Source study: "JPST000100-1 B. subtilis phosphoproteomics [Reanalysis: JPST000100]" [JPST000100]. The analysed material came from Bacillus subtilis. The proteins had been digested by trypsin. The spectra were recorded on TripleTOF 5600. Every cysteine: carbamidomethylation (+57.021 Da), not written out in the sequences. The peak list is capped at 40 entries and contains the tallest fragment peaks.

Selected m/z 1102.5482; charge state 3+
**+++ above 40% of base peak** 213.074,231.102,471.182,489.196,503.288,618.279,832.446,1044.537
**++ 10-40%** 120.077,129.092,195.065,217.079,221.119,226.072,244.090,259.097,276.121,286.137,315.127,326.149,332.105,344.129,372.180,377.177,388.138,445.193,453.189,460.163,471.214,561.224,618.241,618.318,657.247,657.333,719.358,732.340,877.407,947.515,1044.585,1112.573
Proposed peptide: (pyro)-QFETFQILNEKGEVVNEAAMPDLTDDQLK
Est. probability: 90%
Calculated monoisotopic mass: 3304.5809 Da; Precursor mass error: +12.6 ppm; Intensity explained: 36%; Bonds covered: 7 of 28; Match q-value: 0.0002; Source protein: Pyruvate dehydrogenase E1 component subunit alpha (pdhA, P21881); Organism: Bacillus subtilis; Measured neutral mass: 3304.623 Da; Order not fixed by the main ion series: Q1-T4, F5-I7, L8-M20, P21-D22, D26-K29
Fragment matches: 344.13 [internal MPD]; 445.19 [internal DLTD]; 471.18 [b4-H2O]; 489.20 [b4]; 503.29 [y4]; 618.32 [y5]; 719.36 [y6]; 832.45 [y7]; 877.41 [b7]; 1044.54 [y9]